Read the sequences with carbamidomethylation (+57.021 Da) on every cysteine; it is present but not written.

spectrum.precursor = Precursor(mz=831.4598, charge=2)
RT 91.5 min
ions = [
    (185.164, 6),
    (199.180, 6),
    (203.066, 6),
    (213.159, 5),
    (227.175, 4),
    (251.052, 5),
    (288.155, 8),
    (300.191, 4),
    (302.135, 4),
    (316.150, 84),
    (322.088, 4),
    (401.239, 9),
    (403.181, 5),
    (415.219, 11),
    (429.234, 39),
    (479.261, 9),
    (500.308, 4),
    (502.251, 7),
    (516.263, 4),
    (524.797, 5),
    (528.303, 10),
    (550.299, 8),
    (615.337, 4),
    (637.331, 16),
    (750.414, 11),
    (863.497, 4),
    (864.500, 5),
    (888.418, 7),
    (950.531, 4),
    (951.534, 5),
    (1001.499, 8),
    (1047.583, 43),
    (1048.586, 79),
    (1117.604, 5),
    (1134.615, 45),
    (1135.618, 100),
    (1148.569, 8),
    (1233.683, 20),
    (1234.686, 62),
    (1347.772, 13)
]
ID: SDIIVSPSILSANFAK
Assignment confidence: 0.99
Error: +0.9 ppm
Matched intensity: 51%
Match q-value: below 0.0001
Neutral mass: 1660.905 Da
Peak annotations: 316.150 is b3+, 1134.615 is y11+, 1047.583 is y10+, 429.234 is b4+, 1233.683 is y12+, 637.331 is y6+, 750.414 is y7+, 528.303 is b5+, 479.261 is y4+, 401.239 is a4+, 288.155 is a3+, 550.299 is y5+, 203.066 is b2+, 199.180 is II-CO internal, 185.164 is IV-CO internal, 213.159 is IV internal, 950.531 is y9+, 227.175 is II internal, 500.308 is a5+, 300.191 is IVS internal, 615.337 is b6+, 863.497 is y8+

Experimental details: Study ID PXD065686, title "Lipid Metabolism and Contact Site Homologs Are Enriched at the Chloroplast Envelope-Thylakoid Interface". Sample species: Lathyrus oleraceus. Pea chloroplasts were lysed, and membranes were separated on discontinuous then continuous sucrose gradients. Fractions were TCA-precipitated, gel-loaded and digested in-gel with trypsin. Peptides were run by nano-LC-MS/MS on a CSH C18 column with an Orbitrap Eclipse and searched with Mascot. Experimental condition: material: chloroplast membrane fraction; extract: sucrose gradient membrane fraction, in-gel tryptic digest. The digestion used trypsin. Instrument: Orbitrap Eclipse.